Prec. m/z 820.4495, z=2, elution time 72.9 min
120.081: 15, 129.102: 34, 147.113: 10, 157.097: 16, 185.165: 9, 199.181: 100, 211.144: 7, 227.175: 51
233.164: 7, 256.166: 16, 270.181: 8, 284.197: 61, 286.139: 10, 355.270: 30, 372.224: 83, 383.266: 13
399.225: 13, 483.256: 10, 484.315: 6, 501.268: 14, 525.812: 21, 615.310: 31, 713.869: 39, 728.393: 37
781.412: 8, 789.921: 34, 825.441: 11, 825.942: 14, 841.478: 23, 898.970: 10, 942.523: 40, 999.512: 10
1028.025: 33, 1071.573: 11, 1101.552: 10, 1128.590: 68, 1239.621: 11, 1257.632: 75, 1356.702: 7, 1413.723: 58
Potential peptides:
- LIGVEGETLLNEPGAK | 99%
Mods: none
Molecular formula: C72H122N18O25
Calculated monoisotopic mass: 1638.8829 Da
Error: +1.0 ppm
Explained intensity: 77%
Cleavages seen: 12 of 15
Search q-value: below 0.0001
Order not fixed by the main ion series: P13-A15
Identified fragments: y1 +K at 147.113; y4 +PGA at 372.224; y5 +E at 501.268; y6 +N at 615.310; y7 +L at 728.393; y8 +L at 841.478; y9 +T at 942.523; y10 +E at 1071.573; y11 +G at 1128.590; y12 +E at 1257.632; y13 +V at 1356.702; y14 +G at 1413.723; b2 +LI at 227.175; b3 +G at 284.197; b4 +V at 383.266; y1-H2O at 129.102; y5-H2O at 483.256; y12-H2O at 1239.621; b8-H2O at 781.412; a2 at 199.181; a4 at 355.270; int. GV at 157.097; int. IGV at 270.181; int. GVE at 286.139; int. IGVE at 399.225

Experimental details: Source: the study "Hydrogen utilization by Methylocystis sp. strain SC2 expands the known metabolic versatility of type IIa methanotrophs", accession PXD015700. Organism: Methylocystis hydrogenophila. Recorded for this sample: strain: SC2; material: cells. The peptides come from proteins digested with trypsin. Measurements were performed with Q Exactive as the instrument.